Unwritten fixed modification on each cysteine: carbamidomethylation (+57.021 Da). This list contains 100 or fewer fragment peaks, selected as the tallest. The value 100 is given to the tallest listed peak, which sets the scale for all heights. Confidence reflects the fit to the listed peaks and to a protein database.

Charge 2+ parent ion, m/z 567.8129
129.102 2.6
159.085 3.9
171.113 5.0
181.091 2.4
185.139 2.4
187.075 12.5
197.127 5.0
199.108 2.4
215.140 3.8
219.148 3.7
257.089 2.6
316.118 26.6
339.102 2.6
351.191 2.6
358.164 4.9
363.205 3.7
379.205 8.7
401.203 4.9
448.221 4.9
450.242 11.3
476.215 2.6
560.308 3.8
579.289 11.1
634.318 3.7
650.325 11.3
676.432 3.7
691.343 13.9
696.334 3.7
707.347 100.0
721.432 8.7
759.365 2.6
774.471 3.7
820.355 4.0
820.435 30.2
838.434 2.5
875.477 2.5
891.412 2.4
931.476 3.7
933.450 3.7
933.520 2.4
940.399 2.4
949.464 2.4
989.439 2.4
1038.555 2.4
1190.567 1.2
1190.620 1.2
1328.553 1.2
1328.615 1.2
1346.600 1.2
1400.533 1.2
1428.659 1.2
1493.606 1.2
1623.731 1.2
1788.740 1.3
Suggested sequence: HIQEAAGLPAK, weak, 60%
Measured neutral mass: 1133.611 Da
Marked peaks:
707.35 b7
820.44 b8
450.24 b9-H2O++
650.33 b6
579.29 b5
379.21 b3
171.11 int GL
129.10 y1-H2O

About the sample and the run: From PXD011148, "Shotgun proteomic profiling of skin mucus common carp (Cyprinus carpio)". Sample from Cyprinus carpio. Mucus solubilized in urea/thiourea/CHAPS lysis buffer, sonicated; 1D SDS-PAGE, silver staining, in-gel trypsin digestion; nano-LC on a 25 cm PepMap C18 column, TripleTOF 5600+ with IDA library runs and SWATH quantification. Sample details: material: skin mucus; treatment: non-exposed control; group: non-exposed control. The proteins were cleaved with trypsin. Acquired on TripleTOF 5600.